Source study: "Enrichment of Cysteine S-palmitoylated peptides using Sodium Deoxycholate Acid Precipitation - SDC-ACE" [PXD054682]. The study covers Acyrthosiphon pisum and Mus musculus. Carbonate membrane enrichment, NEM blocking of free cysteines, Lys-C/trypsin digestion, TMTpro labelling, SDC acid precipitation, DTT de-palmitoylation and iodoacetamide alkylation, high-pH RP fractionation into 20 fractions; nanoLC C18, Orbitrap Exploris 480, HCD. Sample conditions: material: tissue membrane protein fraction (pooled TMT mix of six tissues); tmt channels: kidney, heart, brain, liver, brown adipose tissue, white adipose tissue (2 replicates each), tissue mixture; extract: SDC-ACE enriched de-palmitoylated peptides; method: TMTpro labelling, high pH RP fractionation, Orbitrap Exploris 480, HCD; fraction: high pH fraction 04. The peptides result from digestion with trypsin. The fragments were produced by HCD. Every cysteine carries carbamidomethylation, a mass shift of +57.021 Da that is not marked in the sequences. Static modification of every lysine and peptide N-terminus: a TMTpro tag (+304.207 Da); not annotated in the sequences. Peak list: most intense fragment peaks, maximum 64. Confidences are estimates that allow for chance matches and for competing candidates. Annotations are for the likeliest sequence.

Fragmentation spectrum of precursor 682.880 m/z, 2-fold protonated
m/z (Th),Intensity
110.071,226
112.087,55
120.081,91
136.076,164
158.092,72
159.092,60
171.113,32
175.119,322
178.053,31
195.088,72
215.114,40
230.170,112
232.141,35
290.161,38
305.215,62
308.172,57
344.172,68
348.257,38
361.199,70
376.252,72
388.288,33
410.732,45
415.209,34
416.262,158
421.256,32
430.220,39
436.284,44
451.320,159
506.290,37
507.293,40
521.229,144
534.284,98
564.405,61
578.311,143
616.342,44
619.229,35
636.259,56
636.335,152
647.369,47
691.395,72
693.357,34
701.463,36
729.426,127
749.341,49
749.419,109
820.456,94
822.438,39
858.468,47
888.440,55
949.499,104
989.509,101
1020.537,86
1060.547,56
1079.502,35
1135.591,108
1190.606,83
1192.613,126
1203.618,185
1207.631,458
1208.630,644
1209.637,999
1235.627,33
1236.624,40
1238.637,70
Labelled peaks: y1 +R at 175.119, y2 +G at 232.141, y4 +AL at 416.262, y6 +AE at 616.342, y7 +I at 729.426, y8 +E at 858.468, y9 +M at 989.509, b1 +A at 376.252, b2 +M at 507.293, b3 +E at 636.335, b4 +I at 749.419, b5 +A at 820.456, b6 +E at 949.499, b7 +A at 1020.537, y1-NH3 at 158.092, y2-NH3 at 215.114, a1 at 348.257, R-NH3 immonium at 112.087, tag ion at 305.215
Best hit: AMEIAEALGR (high, 99%)
Modified residues: only the fixed ones
Molecular formula: C52[13C]7H102N14[15N]2O18S
Monoisotopic mass: 1363.7454 Da
Backbone bonds with an ion: 9 of 9
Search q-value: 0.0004